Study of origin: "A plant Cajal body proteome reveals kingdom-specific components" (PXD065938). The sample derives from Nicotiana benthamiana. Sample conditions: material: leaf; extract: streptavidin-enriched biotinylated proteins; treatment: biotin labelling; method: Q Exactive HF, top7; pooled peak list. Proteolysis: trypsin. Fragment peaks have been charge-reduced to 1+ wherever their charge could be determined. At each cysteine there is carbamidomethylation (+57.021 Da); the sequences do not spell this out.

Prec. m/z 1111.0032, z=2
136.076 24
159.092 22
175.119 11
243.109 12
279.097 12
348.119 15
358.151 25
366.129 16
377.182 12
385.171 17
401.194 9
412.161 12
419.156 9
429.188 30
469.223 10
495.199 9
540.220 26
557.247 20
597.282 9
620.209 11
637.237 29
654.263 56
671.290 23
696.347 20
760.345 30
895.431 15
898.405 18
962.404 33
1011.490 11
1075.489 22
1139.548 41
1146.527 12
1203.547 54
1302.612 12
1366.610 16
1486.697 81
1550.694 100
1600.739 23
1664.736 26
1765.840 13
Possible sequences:
* WGNAQNPSYGALSDYQFM(ox)R (very likely, 90%)
Precursor error: +10.1 ppm
Intensity explained: 88%
Residues whose order the peaks leave open: W1-N3, P7-S8, S13-D14, F17-M18
Identified fragments: 175.119 = y(1), 469.223 = y(3), 597.282 = y(4), 760.345 = y(5), 962.404 = y(7), 1075.489 = y(8), 1146.527 = y(9), 1203.547 = y(10), 1366.610 = y(11), 1550.694 = y(13), 1664.736 = y(14), 358.151 = b(3), 429.188 = b(4), 557.247 = b(5), 671.290 = b(6), 696.347 = y(5)-CH4SO, 898.405 = y(7)-CH4SO, 1011.490 = y(8)-CH4SO, 1139.548 = y(10)-CH4SO, 1302.612 = y(11)-CH4SO, 1486.697 = y(13)-CH4SO, 1600.739 = y(14)-CH4SO, 412.161 = b(4)-NH3, 540.220 = b(5)-NH3, 654.263 = b(6)-NH3, 401.194 = a(4), 243.109 = QN internal, 279.097 = DY internal, 348.119 = SDY-H2O internal, 366.129 = SDY internal, 136.076 = imm Y, 159.092 = imm W